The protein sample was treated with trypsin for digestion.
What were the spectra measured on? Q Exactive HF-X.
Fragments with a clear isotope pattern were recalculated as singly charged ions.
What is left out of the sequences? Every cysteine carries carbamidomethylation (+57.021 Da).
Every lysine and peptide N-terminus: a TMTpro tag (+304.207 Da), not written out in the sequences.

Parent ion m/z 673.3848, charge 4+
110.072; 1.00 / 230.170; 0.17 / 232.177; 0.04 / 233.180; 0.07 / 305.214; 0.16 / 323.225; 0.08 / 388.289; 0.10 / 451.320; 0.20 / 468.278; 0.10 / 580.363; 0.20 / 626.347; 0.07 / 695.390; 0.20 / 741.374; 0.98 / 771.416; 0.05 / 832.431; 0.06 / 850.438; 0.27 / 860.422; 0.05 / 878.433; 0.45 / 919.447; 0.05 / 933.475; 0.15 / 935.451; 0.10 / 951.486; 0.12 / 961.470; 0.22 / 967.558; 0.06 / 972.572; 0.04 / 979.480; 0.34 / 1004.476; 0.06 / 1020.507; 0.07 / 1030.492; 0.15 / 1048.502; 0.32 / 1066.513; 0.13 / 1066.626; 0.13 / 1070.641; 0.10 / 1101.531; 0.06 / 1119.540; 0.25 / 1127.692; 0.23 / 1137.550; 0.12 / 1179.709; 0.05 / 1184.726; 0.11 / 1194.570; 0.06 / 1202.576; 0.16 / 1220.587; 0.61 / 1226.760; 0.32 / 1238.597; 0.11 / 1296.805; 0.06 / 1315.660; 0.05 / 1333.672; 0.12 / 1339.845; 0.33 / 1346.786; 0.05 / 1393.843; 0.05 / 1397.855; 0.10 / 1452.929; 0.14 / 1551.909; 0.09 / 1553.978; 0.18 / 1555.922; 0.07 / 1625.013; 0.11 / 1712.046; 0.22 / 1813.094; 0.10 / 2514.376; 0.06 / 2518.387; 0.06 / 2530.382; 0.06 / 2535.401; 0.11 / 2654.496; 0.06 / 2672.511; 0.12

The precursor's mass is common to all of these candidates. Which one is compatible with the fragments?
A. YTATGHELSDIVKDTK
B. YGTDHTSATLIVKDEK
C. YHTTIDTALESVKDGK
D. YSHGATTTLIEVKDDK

Which one? B, YGTDHTSATLIVKDEK.

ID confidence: 99%
Assignments:
- 110.072: Imm-H
- 305.214: tag ion
- 451.320: y(1)
- 468.278: b(1)
- 580.363: y(2)
- 626.347: b(3)
- 695.390: y(3)
- 741.374: b(4)
- 850.438: a(5)
- 860.422: b(5)-H2O
- 878.433: b(5)
- 951.486: a(6)
- 961.470: b(6)-H2O
- 979.480: b(6)
- 1048.502: b(7)-H2O
- 1066.513: b(7)
- 1119.540: b(8)-H2O
- 1127.692: y(4)
- 1137.550: b(8)
- 1220.587: b(9)-H2O
- 1226.760: y(5)
- 1238.597: b(9)
- 1333.672: b(10)-H2O
- 1339.845: y(6)
- 1452.929: y(7)
- 1553.978: y(8)
- 1625.013: y(9)
- 1712.046: y(10)
- 1813.094: y(11)